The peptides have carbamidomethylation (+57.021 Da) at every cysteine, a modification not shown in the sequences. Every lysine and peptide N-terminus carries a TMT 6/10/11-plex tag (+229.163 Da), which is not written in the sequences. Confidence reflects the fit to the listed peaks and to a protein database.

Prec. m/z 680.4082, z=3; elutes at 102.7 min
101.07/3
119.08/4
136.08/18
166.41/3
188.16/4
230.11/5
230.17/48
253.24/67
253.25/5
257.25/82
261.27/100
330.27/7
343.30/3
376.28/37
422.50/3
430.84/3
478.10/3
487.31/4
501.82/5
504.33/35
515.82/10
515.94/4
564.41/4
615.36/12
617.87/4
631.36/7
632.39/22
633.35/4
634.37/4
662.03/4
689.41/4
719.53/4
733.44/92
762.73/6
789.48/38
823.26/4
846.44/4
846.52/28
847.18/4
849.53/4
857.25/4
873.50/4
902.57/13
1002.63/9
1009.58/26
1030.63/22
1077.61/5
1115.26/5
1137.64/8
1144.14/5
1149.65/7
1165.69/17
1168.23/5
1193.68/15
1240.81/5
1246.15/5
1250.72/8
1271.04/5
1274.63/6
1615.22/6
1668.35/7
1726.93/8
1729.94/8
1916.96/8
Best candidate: KSDLQYITQQK
ID confidence: 0.99
Mods: only the fixed ones | Formula: C83[13C]12H158N19[15N]3O26 | Calculated mass: 2038.2031 Da | Error: -0.2 ppm | Share of listed intensity explained: 52% | Backbone bonds with an ion: 8 of 10 | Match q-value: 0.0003 | From protein: Elongation factor 2 (MGAL_10B026869, A0A8B6EYD8) | Location: 83-93 | Residues the ladder does not order: K1-D3
Peak labels: imm(Q) = 101.07, imm(Y) = 136.08, TQ internal = 230.11, cleaved tag = 230.17, y1 = 376.28, y2-NH3 = 487.31, y2 = 504.33, b5^2+ = 515.82, y3-NH3 = 615.36, y3 = 632.39, y4 = 733.44, b3 = 789.48, y5 = 846.52, b4 = 902.57, a5 = 1002.63, y6 = 1009.58, b5 = 1030.63, y7 = 1137.64, a6 = 1165.69, b6 = 1193.68, y8 = 1250.72

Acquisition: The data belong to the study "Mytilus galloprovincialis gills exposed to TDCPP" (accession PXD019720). Sampled organism(s): Mytilus galloprovincialis. Cleaved with trypsin. The data come from LTQ Orbitrap Elite.